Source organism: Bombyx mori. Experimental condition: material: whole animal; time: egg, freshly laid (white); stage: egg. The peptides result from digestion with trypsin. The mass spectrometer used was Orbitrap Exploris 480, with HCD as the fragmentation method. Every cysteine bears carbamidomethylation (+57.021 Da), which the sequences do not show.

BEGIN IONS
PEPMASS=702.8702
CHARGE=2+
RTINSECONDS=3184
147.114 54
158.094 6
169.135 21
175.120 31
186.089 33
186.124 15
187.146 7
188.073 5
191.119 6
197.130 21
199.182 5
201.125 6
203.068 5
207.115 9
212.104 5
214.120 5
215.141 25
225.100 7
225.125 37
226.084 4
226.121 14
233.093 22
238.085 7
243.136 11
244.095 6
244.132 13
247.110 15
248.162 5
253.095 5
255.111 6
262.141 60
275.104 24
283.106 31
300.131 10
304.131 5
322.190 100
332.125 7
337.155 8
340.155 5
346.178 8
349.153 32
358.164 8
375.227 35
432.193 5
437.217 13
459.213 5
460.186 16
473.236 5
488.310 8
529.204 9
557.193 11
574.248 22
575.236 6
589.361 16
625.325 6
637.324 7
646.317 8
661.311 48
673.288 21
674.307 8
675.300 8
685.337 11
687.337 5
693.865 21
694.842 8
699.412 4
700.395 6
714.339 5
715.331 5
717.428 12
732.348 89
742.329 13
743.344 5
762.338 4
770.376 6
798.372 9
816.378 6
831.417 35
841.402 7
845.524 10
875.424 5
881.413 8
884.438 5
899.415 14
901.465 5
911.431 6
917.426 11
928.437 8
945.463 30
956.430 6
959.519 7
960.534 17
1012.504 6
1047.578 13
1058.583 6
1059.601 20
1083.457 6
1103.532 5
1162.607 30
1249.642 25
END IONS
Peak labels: 147.114 -> y1 +K, 262.141 -> y2 +D, 375.227 -> y3 +L, 488.310 -> y4 +I, 589.361 -> y5 +T, 717.428 -> y6 +Q, 845.524 -> y7 +K, 960.534 -> y8 +D, 1047.578 -> y9 +S, 1162.607 -> y10 +D, 1249.642 -> y11 +S, 625.325 -> y11²⁺, 243.136 -> b2 +[Acetyl]-IS, 358.164 -> b3 +D, 816.378 -> b7, 917.426 -> b8 +T, 459.213 -> b8²⁺, 244.132 -> y2-H2O, 699.412 -> y6-H2O, 700.395 -> y6-NH3, 225.125 -> b2-H2O, 340.155 -> b3-H2O, 798.372 -> b7-H2O, 899.415 -> b8-H2O, 1012.504 -> b9-H2O, 215.141 -> a2, 693.865 -> p-H2O²⁺, 473.236 -> internal-DKQT
Best hit: [Acetyl]-ISDSDKQTILDK 0.90
Modifications: acetylation on the N-terminus | Calculated mass: 1403.7144 Da | Precursor mass error: +8.2 ppm | Matched intensity: 32% | Backbone bonds with an ion: 11 of 11 | From protein: Heat shock 70 kDa protein cognate 4 (BmHSC70-4, Q8N0P2) | Residues: 562-573 | Species: Bombyx mori